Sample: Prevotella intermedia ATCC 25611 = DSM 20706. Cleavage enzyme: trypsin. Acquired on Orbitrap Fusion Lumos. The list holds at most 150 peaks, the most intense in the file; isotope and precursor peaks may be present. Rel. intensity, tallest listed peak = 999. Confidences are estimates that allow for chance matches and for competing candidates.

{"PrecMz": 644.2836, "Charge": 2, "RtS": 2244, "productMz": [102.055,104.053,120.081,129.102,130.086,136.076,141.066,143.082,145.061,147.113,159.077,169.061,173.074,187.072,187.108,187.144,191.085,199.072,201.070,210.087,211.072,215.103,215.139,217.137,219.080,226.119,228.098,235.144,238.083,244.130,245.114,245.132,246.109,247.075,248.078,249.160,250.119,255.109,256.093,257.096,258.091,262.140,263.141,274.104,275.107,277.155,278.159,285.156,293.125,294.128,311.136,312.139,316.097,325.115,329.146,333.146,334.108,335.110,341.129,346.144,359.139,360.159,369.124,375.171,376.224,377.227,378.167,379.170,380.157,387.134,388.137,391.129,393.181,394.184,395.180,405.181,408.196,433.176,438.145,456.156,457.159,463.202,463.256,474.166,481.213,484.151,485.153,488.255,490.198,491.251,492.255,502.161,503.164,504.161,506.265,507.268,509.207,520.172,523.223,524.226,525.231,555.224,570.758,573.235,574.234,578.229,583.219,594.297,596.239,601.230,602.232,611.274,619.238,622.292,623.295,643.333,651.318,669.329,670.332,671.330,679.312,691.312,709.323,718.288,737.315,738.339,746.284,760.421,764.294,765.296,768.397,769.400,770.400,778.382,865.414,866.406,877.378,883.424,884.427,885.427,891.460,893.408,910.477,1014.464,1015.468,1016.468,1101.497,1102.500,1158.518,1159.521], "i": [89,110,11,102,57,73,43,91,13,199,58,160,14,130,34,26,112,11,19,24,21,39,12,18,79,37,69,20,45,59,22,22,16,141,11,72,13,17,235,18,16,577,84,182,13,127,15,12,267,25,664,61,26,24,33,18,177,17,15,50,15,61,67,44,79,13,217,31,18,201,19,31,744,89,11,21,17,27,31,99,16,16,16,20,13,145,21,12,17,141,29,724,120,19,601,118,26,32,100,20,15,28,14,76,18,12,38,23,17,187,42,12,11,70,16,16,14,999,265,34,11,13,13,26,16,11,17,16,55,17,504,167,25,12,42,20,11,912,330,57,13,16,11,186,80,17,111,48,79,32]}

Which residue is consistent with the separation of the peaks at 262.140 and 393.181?
Measured gap 131.041 versus residue mass 131.040: a match to methionine (M).

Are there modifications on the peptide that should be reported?
No, there is none to report.

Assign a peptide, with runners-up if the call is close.
  EGSMDVYLMDK (0.99)

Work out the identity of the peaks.
147.113 [y(1)] | 262.140 [y(2)] | 393.181 [y(3)] | 506.265 [y(4)] | 669.329 [y(5)] | 768.397 [y(6)] | 883.424 [y(7)] | 1014.464 [y(8)] | 1101.497 [y(9)] | 1158.518 [y(10)] | 187.072 [b(2)] | 274.104 [b(3)] | 520.172 [b(5)] | 619.238 [b(6)] | 129.102 [y(1)-18] | 130.086 [y(1)-17] | 244.130 [y(2)-18] | 245.114 [y(2)-17] | 375.171 [y(3)-18] | 488.255 [y(4)-18] | 651.318 [y(5)-18] | 865.414 [y(7)-18] | 866.406 [y(7)-17] | 570.758 [y(10)-18^2] | 169.061 [b(2)-18] | 256.093 [b(3)-18] | 387.134 [b(4)-18] | 502.161 [b(5)-18] | 601.230 [b(6)-18] | 764.294 [b(7)-18] | 877.378 [b(8)-18] | 102.055 [a(1)] | 159.077 [a(2)] | 246.109 [a(3)] | 145.061 [internal-GS] | 187.108 [internal-DV-28] | 191.085 [internal-SM-28] | 201.070 [internal-SM-18] | 215.103 [internal-DV] | 217.137 [internal-LM-28] | 219.080 [internal-SM] | 235.144 [internal-VY-28] | 245.132 [internal-LM] | 247.075 [internal-MD] | 249.160 [internal-YL-28] | 263.141 [internal-VY] | 277.155 [internal-YL] | 316.097 [internal-SMD-18] | 334.108 [internal-SMD] | 346.144 [internal-MDV] | 360.159 [internal-LMD] | 376.224 [internal-VYL] | 378.167 [internal-DVY] | 391.129 [internal-GSMD] | 408.196 [internal-YLM] | 433.176 [internal-SMDV] | 491.251 [internal-DVYL] | 507.268 [internal-VYLM] | 509.207 [internal-MDVY] | 523.223 [internal-YLMD] | 104.053 [M immonium] | 136.076 [Y immonium] | 248.078 [internal-MD+i] | 257.096 [b(3)-18+i] | 275.107 [b(3)+i] | 278.159 [internal-YL+i] | 335.110 [internal-SMD+i] | 377.227 [internal-VYL+i] | 379.170 [internal-DVY+i] | 388.137 [b(4)-18+i] | 394.184 [y(3)+i] | 492.255 [internal-DVYL+i] | 503.164 [b(5)-18+i] | 524.226 [internal-YLMD+i] | 602.232 [b(6)-18+i] | 670.332 [y(5)+i] | 671.330 [y(5)+2i] | 765.296 [b(7)-18+i] | 769.400 [y(6)+i] | 770.400 [y(6)+2i] | 884.427 [y(7)+i] | 885.427 [y(7)+2i] | 1015.468 [y(8)+i] | 1016.468 [y(8)+2i] | 1102.500 [y(9)+i] | 1159.521 [y(10)+i]

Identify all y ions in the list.
y1, y2, y3, y4, y5, y6, y7, y8, y9 and y10.